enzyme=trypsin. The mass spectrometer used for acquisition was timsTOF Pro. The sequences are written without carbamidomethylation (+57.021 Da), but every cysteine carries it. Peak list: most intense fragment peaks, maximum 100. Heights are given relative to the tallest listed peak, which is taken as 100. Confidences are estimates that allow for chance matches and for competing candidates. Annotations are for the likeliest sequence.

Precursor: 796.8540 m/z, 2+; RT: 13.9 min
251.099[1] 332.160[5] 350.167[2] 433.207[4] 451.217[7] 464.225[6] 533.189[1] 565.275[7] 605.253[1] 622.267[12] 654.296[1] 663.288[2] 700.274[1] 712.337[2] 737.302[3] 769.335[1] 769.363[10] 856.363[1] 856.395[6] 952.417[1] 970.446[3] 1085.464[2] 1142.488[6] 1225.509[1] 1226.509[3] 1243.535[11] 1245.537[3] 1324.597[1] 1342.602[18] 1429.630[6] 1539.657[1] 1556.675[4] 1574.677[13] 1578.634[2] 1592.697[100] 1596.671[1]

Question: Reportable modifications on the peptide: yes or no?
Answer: No modifications to list.

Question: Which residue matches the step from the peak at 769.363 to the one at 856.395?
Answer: The separation is 87.032, consistent with serine (S) at residue mass 87.032.

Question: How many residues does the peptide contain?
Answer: 15 residues in total.

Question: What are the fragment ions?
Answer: 464.225 y4, 565.275 y5, 712.337 y6, 769.363 y7, 856.395 y8, 970.446 y9, 1085.464 y10, 1142.488 y11, 1243.535 y12, 622.267 y12(2+), 1342.602 y13, 1429.630 y14, 251.099 b2, 350.167 b3, 451.217 b4, 737.302 b7, 952.417 y9-18, 1225.509 y12-18, 1226.509 y12-17, 1324.597 y13-18, 663.288 y13-17(2+), 332.160 b3-18, 433.207 b4-18, 605.253 b6-18, 1592.697 parent

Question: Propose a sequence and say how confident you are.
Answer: YSVTGDNSGFTGTMR, probability 99%

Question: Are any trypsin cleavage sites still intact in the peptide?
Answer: No, none.

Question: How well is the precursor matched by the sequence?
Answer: The theoretical m/z is 796.8541, which gives an error of -0.1 ppm.